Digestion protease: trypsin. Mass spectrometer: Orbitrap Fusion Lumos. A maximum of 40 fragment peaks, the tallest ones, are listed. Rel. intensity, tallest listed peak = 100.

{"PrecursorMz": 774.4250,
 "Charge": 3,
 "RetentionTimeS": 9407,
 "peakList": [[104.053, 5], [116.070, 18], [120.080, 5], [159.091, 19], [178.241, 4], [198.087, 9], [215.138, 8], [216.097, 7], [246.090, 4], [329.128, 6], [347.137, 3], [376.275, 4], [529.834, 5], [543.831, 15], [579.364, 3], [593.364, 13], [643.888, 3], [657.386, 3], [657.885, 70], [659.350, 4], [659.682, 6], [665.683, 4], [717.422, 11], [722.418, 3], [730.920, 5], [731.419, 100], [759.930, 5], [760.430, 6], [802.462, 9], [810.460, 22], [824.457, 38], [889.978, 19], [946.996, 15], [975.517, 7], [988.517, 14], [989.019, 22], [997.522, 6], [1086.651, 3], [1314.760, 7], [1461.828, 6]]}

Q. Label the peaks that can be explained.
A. 116.070 (y1+), 215.138 (y2+), 1086.651 (b5+), 543.831 (b5++), 593.364 (b6++), 1314.760 (b7+), 657.885 (b7++), 1461.828 (b8+), 731.419 (b8++), 824.457 (b9++), 889.978 (b10++), 946.996 (b11++), 997.522 (b12++), 722.418 (b8-H2O++), 988.517 (b12-H2O++), 198.087 (int NT-H2O), 216.097 (int NT), 246.090 (int MN), 329.128 (int MNT-H2O), 347.137 (int MNT), 104.053 (imm. M), 120.080 (imm. F), 159.091 (imm. W), 989.019 (b12-H2O++ 13C)

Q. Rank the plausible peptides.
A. {"(+229.16)-LK(+229.16)EQEVEFWMNTIVP": "99%"}

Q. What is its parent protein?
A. Carboxylesterase 5A (CES5A, Q8I034), residues 531 to 545; it is shared, with other genes numbering 1.

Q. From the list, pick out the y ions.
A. y1 and y2.